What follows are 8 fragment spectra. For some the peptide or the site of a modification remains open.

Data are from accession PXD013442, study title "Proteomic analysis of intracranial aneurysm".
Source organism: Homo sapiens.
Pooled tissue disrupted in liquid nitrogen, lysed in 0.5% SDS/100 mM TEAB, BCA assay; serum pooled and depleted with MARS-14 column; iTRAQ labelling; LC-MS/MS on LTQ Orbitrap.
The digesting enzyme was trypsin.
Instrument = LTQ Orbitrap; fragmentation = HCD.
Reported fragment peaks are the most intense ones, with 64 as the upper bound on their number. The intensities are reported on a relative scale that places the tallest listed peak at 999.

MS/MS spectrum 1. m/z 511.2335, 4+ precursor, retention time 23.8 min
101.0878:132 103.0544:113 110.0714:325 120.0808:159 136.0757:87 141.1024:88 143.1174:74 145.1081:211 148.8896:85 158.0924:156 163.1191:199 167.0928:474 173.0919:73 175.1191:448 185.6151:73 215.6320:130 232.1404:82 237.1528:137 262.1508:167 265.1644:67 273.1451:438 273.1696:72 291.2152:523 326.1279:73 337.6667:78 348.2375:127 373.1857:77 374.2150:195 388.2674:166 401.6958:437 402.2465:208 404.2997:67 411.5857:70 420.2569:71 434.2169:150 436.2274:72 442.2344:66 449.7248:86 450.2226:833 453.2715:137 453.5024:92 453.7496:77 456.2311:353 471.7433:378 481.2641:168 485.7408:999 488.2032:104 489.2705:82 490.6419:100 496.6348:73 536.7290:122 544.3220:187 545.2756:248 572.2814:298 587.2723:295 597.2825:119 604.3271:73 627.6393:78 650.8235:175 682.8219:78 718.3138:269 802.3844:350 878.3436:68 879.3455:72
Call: [iTRAQ4plex]-ERDEAGPAPPC[Carbamidomethyl]MMH[Carbamidomethyl]SR
Probability correct: 75%
Could also be: something else (prob. 25%)
Ions assigned: 110.0714 -> H immonium | 145.1081 -> whole tag | 158.0924 -> y1-NH3 | 175.1191 -> y1 | 215.6320 -> b2^2+ | 262.1508 -> y2 | 273.1451 -> b3^2+ | 326.1279 -> internal MH[Carbamidomethyl] | 337.6667 -> b4^2+ | 373.1857 -> b5^2+ | 401.6958 -> b6^2+ | 450.2226 -> b7^2+ | 456.2311 -> y3 | 485.7408 -> b8^2+ | 488.2032 -> y7^2+ | 536.7290 -> y8^2+ | 545.2756 -> b3 | 587.2723 -> y4 | 718.3138 -> y5 | 802.3844 -> b6 | 878.3436 -> y6 | 879.3455 -> y6 13C

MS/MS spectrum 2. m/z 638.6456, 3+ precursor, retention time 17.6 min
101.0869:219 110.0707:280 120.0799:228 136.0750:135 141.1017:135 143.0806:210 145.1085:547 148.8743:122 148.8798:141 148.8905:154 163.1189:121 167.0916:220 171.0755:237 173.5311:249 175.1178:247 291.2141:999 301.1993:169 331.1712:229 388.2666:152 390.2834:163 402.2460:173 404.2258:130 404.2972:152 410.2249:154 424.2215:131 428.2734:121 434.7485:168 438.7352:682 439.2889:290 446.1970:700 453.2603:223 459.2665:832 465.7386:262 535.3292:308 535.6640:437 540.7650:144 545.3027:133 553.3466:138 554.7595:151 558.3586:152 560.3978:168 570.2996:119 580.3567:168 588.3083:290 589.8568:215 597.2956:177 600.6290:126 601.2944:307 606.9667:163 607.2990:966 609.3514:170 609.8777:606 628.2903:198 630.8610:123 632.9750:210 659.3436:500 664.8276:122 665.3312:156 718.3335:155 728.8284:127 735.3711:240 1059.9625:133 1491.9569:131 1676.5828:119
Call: [iTRAQ4plex]-ADDK[iTRAQ4plex]ETC[Carbamidomethyl]FAEE[Dehydrated]GK[iTRAQ4plex]
Probability correct: 80%
Could also be: [iTRAQ4plex]-ADDK[iTRAQ4plex]ETC[Carbamidomethyl]FAE[Dehydrated]EGK[iTRAQ4plex] (prob. 5%); something else (prob. 15%)
The site of the modification is ambiguous.
Ions assigned for the first candidate: 120.0799 -> F immonium | 145.1085 -> whole tag | 291.2141 -> y1 | 331.1712 -> b2 | 424.2215 -> b5^2+ | 446.1970 -> b3 | 459.2665 -> y3 | 465.7386 -> b6-H2O^2+ | 554.7595 -> b7^2+ | 570.2996 -> y4-H2O | 588.3083 -> y4 | 628.2903 -> b8^2+ | 659.3436 -> y5

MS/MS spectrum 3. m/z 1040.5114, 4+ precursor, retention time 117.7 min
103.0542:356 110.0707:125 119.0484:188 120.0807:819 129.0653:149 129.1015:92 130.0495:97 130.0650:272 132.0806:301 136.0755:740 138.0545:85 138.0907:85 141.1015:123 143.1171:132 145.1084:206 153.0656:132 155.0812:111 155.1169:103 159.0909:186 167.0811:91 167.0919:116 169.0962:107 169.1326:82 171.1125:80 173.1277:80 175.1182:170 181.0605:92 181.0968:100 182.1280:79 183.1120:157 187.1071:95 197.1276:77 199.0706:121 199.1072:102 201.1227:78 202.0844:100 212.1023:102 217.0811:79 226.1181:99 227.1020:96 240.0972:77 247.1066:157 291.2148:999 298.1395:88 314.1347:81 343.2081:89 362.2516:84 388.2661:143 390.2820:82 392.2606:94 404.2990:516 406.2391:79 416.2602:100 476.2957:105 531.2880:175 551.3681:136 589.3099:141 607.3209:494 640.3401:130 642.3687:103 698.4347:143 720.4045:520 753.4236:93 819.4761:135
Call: [iTRAQ4plex]-FVSEIVDTVYEDGDSIQVGLVQYN[Deamidated]SDPTDEFFLK[iTRAQ4plex] picked at isotope +1
Probability correct: 35%
Could also be: [iTRAQ4plex]-FVSEIVDTVYEDGDSIQ[Deamidated]VGLVQYNSDPTDEFFLK[iTRAQ4plex] picked at isotope +1 (prob. 10%); [iTRAQ4plex]-FVSEIVDTVYEDGDSIQVGLVQ[Deamidated]YNSDPTDEFFLK[iTRAQ4plex] picked at isotope +1 (prob. 10%); [iTRAQ4plex]-FVSEIVDTVYEDGDSIQVGLVQYNSDPTDEFFLK[iTRAQ4plex] picked at isotope +2 (prob. 5%); something else (prob. 40%)
The 1 Da shift has two readings: isotope or deamidation.
Ions assigned for the first candidate: 120.0807 -> F immonium | 136.0755 -> Y immonium | 143.1171 -> internal GL-CO | 145.1084 -> whole tag | 169.0962 -> internal VS-H2O | 171.1125 -> internal GL | 173.1277 -> internal TV-CO | 181.0968 -> internal PT-H2O | 183.1120 -> internal TV-H2O | 187.1071 -> internal VS | 199.0706 -> internal SE-H2O | 199.1072 -> internal PT | 201.1227 -> internal TV | 217.0811 -> internal SE | 291.2148 -> y1 | 314.1347 -> internal DPT | 404.2990 -> y2 | 551.3681 -> y3 | 589.3099 -> b4-H2O | 607.3209 -> b4 | 698.4347 -> y4 | 720.4045 -> b5 | 819.4761 -> b6

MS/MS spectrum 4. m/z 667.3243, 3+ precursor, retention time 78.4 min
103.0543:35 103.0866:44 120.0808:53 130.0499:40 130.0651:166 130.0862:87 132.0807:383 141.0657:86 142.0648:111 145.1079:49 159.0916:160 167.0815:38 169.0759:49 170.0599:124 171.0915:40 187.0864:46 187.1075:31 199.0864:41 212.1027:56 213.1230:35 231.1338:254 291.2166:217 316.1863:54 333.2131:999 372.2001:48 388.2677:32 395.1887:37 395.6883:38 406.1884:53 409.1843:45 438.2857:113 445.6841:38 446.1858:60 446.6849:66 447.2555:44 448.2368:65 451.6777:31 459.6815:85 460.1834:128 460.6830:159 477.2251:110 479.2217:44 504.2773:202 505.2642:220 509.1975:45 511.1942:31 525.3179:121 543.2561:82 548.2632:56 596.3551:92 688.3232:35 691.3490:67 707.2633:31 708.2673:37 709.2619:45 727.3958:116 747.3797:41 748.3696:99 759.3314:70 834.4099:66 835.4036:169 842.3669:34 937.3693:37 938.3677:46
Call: [iTRAQ4plex]-ETAD[Dehydrated]TDTADQVMASFK[iTRAQ4plex]
Probability correct: 20%
Could also be: [iTRAQ4plex]-E[Dehydrated]TADTDTADQVMASFK[iTRAQ4plex] (prob. 15%); something else (prob. 65%)
The site of the modification is ambiguous.
Ions assigned for the first candidate: 120.0808 -> F immonium | 291.2166 -> y1 | 438.2857 -> y2 | 525.3179 -> y3 | 543.2561 -> b4 | 596.3551 -> y4 | 727.3958 -> y5 | 759.3314 -> b6 | 842.3669 -> b7-H2O

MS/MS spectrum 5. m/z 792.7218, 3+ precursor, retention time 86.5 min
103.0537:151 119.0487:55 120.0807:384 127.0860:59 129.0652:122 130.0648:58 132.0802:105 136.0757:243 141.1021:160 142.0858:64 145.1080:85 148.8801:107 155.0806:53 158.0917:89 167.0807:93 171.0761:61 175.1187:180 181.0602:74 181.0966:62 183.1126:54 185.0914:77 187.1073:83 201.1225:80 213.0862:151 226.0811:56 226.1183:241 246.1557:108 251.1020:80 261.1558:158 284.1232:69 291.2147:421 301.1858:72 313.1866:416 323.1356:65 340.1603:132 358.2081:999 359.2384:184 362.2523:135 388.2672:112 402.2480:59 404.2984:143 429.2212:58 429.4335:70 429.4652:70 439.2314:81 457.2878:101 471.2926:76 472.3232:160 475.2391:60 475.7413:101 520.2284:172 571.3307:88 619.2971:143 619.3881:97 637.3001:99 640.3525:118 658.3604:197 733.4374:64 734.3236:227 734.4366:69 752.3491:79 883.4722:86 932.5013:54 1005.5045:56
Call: [iTRAQ4plex]-TC[Carbamidomethyl]NVDYDIGATQC[Carbamidomethyl]NFILAR picked at isotope +1
Probability correct: 90%
Could also be: none
PTMs: an iTRAQ 4-plex tag on the N-terminus, carbamidomethylation on C2 and carbamidomethylation on C13
Matched intensity: 26%
Ions assigned: 120.0807 -> F immonium | 136.0757 -> Y immonium | 145.1080 -> whole tag | 158.0917 -> y1-NH3 | 175.1187 -> y1 | 246.1557 -> b1 | 359.2384 -> y3 | 472.3232 -> y4 | 520.2284 -> b3 | 619.2971 -> b4 | 619.3881 -> y5 | 733.4374 -> y6 | 734.3236 -> b5 | 734.4366 -> y6 13C

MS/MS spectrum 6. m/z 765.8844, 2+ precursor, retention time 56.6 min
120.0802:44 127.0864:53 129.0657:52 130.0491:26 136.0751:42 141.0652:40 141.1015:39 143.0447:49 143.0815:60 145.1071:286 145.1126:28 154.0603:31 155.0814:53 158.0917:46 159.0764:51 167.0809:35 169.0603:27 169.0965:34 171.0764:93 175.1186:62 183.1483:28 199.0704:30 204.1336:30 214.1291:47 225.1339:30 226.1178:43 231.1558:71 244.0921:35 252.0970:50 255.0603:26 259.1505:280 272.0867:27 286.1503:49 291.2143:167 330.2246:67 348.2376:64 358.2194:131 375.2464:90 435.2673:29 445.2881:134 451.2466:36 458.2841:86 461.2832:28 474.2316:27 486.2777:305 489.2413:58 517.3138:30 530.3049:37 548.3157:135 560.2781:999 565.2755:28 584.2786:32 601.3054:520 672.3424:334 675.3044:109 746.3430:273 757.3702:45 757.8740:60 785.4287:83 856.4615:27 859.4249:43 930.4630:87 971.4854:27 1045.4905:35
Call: [iTRAQ4plex]-NVQDAIADAE[Carbamidomethyl]QR
Probability correct: 75%
Could also be: something else (prob. 25%)
Ions assigned: 158.0917 -> y1-NH3 | 175.1186 -> y1 | 231.1558 -> a1 | 244.0921 -> internal QD | 259.1505 -> b1 | 286.1503 -> y2-NH3 | 330.2246 -> a2 | 358.2194 -> b2 | 458.2841 -> a3 | 486.2777 -> b3 | 489.2413 -> y3 | 560.2781 -> y4 | 584.2786 -> b4-NH3 | 601.3054 -> b4 | 672.3424 -> b5 | 675.3044 -> y5 | 746.3430 -> y6 | 757.3702 -> precursor-NH3^2+ | 757.8740 -> precursor-NH3^2+ 13C | 785.4287 -> b6 | 856.4615 -> b7 | 859.4249 -> y7 | 930.4630 -> y8 | 971.4854 -> b8 | 1045.4905 -> y9

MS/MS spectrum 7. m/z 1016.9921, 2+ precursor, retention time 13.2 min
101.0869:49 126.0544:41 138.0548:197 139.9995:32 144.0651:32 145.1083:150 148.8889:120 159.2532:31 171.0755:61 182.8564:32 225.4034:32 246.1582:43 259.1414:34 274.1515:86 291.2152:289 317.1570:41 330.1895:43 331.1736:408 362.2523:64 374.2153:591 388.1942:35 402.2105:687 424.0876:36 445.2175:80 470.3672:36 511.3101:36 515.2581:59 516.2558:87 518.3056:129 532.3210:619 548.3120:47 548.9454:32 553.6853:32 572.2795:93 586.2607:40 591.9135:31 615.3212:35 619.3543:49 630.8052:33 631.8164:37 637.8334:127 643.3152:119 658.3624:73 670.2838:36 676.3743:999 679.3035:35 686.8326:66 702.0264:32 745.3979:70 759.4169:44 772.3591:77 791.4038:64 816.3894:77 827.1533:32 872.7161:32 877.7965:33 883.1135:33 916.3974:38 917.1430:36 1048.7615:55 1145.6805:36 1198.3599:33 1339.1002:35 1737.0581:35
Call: [iTRAQ4plex]-EGAP[Oxidation]GAEGSP[Oxidation]GRDGSP[Oxidation]GAK[iTRAQ4plex]
Probability correct: 75%
Could also be: something else (prob. 25%)
Ions assigned: 145.1083 -> whole tag | 171.0755 -> internal P[Oxidation]G | 246.1582 -> a1 | 274.1515 -> b1 | 291.2152 -> y1 | 331.1736 -> b2 | 362.2523 -> y2 | 374.2153 -> a3 | 402.2105 -> b3 | 515.2581 -> b4 | 532.3210 -> y4 | 572.2795 -> b5 | 586.2607 -> internal P[Oxidation]GRDGS | 615.3212 -> a6 | 619.3543 -> y5 | 643.3152 -> b6 | 658.3624 -> y6-H2O | 676.3743 -> y6 | 679.3035 -> b13^2+ | 686.8326 -> y13-H2O^2+ | 772.3591 -> b7 | 791.4038 -> y7 | 816.3894 -> y16^2+

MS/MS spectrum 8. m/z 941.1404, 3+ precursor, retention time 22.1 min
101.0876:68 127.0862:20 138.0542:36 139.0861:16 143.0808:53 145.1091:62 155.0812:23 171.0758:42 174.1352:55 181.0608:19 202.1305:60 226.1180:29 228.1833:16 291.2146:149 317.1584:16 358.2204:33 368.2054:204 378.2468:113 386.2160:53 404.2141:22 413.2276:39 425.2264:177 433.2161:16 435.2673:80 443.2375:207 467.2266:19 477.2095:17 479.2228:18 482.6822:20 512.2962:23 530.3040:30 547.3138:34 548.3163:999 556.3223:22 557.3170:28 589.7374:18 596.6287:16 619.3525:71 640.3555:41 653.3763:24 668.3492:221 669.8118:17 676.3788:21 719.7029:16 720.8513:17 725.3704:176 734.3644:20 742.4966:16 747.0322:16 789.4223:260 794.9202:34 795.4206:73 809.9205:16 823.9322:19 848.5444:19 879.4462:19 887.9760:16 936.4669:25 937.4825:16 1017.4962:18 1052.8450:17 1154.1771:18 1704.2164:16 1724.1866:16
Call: [iTRAQ4plex]-GPSGPQGPGGPP[Oxidation]GP[Oxidation]K[iTRAQ4plex]GNSGEP[Oxidation]GAP[Oxidation]GSK[iTRAQ4plex]
Probability correct: 65%
Could also be: [iTRAQ4plex]-GPSGPQGPGGP[Oxidation]P[Oxidation]GPK[iTRAQ4plex]GNSGEP[Oxidation]GAP[Oxidation]GSK[iTRAQ4plex] (prob. 5%); something else (prob. 30%)
The site of the modification is ambiguous.
Ions assigned for the first candidate: 127.0862 -> internal GP-CO | 143.0808 -> internal P[Oxidation]G-CO | 145.1091 -> whole tag | 155.0812 -> internal GP | 171.0758 -> internal P[Oxidation]G | 174.1352 -> a1 | 202.1305 -> b1 | 226.1180 -> internal PQ | 291.2146 -> y1 | 358.2204 -> a3 | 368.2054 -> b3-H2O | 378.2468 -> y2 | 386.2160 -> b3 | 425.2264 -> b4-H2O | 435.2673 -> y3 | 443.2375 -> b4 | 467.2266 -> internal PSGPQ | 479.2228 -> internal PGGPP[Oxidation]G | 530.3040 -> y4-H2O | 548.3163 -> y4 | 556.3223 -> internal P[Oxidation]GP[Oxidation]K[iTRAQ4plex] | 557.3170 -> internal P[Oxidation]K[iTRAQ4plex]GN | 619.3525 -> y5 | 640.3555 -> a6 | 653.3763 -> internal PP[Oxidation]GP[Oxidation]K[iTRAQ4plex] | 668.3492 -> b6 | 676.3788 -> y6 | 725.3704 -> b7 | 789.4223 -> y7 | 794.9202 -> b15^2+ | 809.9205 -> y14^2+ | 879.4462 -> b9 | 936.4669 -> b10